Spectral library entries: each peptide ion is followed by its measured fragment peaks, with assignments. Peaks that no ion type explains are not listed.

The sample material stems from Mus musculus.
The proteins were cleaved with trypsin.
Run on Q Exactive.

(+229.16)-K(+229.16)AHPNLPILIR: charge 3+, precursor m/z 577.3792
110.072 430 imm H
158.093 80 y1-NH3+
175.119 505 y1+
183.150 99 int. LP-CO
211.146 67 int. LP
212.103 305 int. PN
230.170 666 cleaved tag
271.178 71 y2-NH3+
294.219 118 b1++
324.229 114 int. LPI
325.189 86 int. PNL
329.736 251 b2++
398.266 885 b3++
468.307 77 y8++
503.814 435 b5++
560.354 363 b6++
571.706 123 prec-NH3+++
587.433 196 b1+
594.395 71 y5-NH3+
608.882 158 b7++
611.423 636 y5+
658.467 188 b2+
665.423 203 b8++
721.970 191 b9++
724.514 162 y6+
767.531 155 a3+
795.524 314 b3+
838.550 223 y7+
935.604 999 y8+
1072.675 75 y9+
Conf.: 0.99

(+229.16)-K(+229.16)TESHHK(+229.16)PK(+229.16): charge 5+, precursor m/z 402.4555
110.072 999 imm H
230.170 821 cleaved tag
237.168 141 y2++
323.221 50 y4+++
376.277 326 y1+
393.562 45 b6+++
409.265 180 b3++
415.797 287 y3++
443.772 41 b4-H2O++
452.780 210 b4++
473.329 685 y2+
484.328 147 y4++
512.304 74 b5-H2O++
512.648 71 b7+++
521.309 498 b5++
Conf.: 0.99

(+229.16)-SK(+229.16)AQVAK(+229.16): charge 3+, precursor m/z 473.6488
230.170 999 cleaved tag
317.202 61 b1+
337.735 39 b2++
359.254 65 y1-NH3+
373.253 59 b3++
376.276 395 y1+
437.282 220 b4++
447.314 202 y2+
467.973 98 prec-NH3+++
486.817 102 b5++
522.339 53 b6++
546.386 96 y3+
551.880 35 y6++
657.409 33 y4-NH3+
Conf.: 0.99

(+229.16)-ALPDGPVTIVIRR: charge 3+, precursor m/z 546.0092
112.087 113 imm R-NH3
155.081 127 int. GP
175.119 716 y1+
213.087 77 int. PD
230.170 999 cleaved tag
273.213 92 a1+
301.208 242 b1+
379.256 165 y6++
414.292 473 b2+
444.306 80 y3+
477.317 117 y8++
497.315 91 y9-NH3++
505.828 893 y9++
526.345 113 y4-NH3+
543.373 92 y4+
611.867 100 y11++
612.367 130 y11++ M+1
626.371 723 b4+
639.428 91 y5-NH3+
683.393 773 b5+
731.453 89 b12++
757.511 149 y6+
980.561 74 b8+
Conf.: 0.99

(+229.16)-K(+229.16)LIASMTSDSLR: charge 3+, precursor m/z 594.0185
158.092 237 y1-NH3+
175.119 891 y1+
230.170 956 cleaved tag
288.203 190 y2+
294.218 398 b1++
350.760 624 b2++
375.236 999 y3+
407.302 672 b3++
442.821 355 b4++
477.330 96 b5-H2O++
486.337 402 b5++
551.857 224 b6++
577.291 103 y5+
587.432 100 b1+
588.016 80 prec-H2O+++
588.346 124 prec-NH3+++
602.380 162 b7++
636.890 110 b8-H2O++
645.901 82 b8++
678.341 198 y6+
703.409 764 b9++
737.922 152 b10-H2O++
746.927 178 b10++
747.428 179 b10++ M+1
809.381 110 y7+
896.414 257 y8+
967.452 407 y9+
1080.535 140 y10+
1193.620 119 y11+
Conf.: 0.99